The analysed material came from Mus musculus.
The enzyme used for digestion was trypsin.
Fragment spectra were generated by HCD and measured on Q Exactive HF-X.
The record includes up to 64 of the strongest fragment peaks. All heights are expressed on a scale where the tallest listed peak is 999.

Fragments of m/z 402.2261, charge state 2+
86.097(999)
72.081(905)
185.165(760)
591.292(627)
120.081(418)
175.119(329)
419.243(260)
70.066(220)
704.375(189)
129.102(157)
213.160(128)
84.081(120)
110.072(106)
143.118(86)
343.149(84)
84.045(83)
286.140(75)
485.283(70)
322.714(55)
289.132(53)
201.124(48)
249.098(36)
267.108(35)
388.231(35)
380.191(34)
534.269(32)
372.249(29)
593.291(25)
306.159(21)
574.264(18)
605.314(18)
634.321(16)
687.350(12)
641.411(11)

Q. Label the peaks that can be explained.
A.
72.081 → imm. V
86.097 → imm. L/I
175.119 → y(1)
185.165 → a(2)
213.160 → b(2)
286.140 → int(LGD)
289.132 → y(2)-17
306.159 → y(2)
419.243 → y(3)
534.269 → y(4)
574.264 → y(5)-17
591.292 → y(5)
687.350 → y(6)-17
704.375 → y(6)

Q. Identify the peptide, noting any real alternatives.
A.
1. VLGDLMR (99%)

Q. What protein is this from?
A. Nuclear pore complex protein Nup85 (Nup85, Q8R480), residues 232 to 238.

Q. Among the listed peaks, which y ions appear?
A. y1, y2, y3, y4, y5 and y6.

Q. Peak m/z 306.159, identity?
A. The ion y(2) accounts for m/z 306.159: the last 2 residues (MR), charge 1+.

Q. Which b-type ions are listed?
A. b2.